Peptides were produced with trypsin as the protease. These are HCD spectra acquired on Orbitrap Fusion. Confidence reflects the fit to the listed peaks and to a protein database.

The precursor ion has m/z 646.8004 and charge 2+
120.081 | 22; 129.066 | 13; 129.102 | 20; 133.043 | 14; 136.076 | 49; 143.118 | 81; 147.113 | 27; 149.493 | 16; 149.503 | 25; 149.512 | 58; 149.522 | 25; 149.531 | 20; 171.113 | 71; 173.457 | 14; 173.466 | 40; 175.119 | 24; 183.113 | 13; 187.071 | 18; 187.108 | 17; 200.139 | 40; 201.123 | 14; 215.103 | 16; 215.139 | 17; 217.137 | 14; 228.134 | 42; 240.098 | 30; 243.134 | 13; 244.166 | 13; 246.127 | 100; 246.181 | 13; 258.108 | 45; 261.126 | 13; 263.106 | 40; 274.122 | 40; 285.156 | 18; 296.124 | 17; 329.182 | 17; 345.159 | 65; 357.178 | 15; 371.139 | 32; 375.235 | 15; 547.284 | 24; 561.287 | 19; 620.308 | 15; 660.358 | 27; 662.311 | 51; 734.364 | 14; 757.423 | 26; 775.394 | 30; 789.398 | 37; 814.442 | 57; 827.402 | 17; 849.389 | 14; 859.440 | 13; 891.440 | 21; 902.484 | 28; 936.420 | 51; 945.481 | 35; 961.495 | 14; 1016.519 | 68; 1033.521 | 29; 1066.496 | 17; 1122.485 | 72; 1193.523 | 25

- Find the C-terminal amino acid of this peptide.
  K (lysine).

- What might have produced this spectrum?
  * VAGESDWNTWK (99%)

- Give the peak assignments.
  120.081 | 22 ?; 129.066 | 13 ?; 129.102 | 20 y1-H2O; 133.043 | 14 ?; 136.076 | 49 ?; 143.118 | 81 a2; 147.113 | 27 y1; 149.493 | 16 ?; 149.503 | 25 ?; 149.512 | 58 ?; 149.522 | 25 ?; 149.531 | 20 ?; 171.113 | 71 b2; 173.457 | 14 ?; 173.466 | 40 ?; 175.119 | 24 ?; 183.113 | 13 ?; 187.071 | 18 ?; 187.108 | 17 ?; 200.139 | 40 a3; 201.123 | 14 ?; 215.103 | 16 ?; 215.139 | 17 ?; 217.137 | 14 ?; 228.134 | 42 b3; 240.098 | 30 AGE-H2O internal; 243.134 | 13 ?; 244.166 | 13 ?; 246.127 | 100 ?; 246.181 | 13 ?; 258.108 | 45 AGE internal; 261.126 | 13 ?; 263.106 | 40 ?; 274.122 | 40 ?; 285.156 | 18 ?; 296.124 | 17 ?; 329.182 | 17 a4; 345.159 | 65 ?; 357.178 | 15 b4; 371.139 | 32 ?; 375.235 | 15 ?; 547.284 | 24 ?; 561.287 | 19 ?; 620.308 | 15 ?; 660.358 | 27 ?; 662.311 | 51 ?; 734.364 | 14 y5; 757.423 | 26 ?; 775.394 | 30 ?; 789.398 | 37 ?; 814.442 | 57 ?; 827.402 | 17 ?; 849.389 | 14 y6; 859.440 | 13 ?; 891.440 | 21 ?; 902.484 | 28 ?; 936.420 | 51 y7; 945.481 | 35 ?; 961.495 | 14 ?; 1016.519 | 68 ?; 1033.521 | 29 ?; 1066.496 | 17 ?; 1122.485 | 72 y9; 1193.523 | 25 y10
Likely also present: C[Carbamidomethyl]IAMGPTDGLVR (2+), giving 175.119 = y1; 274.122 = b2; 345.159 = b3; 757.423 = y7; 814.442 = y8; 945.481 = y9; 1016.519 = y10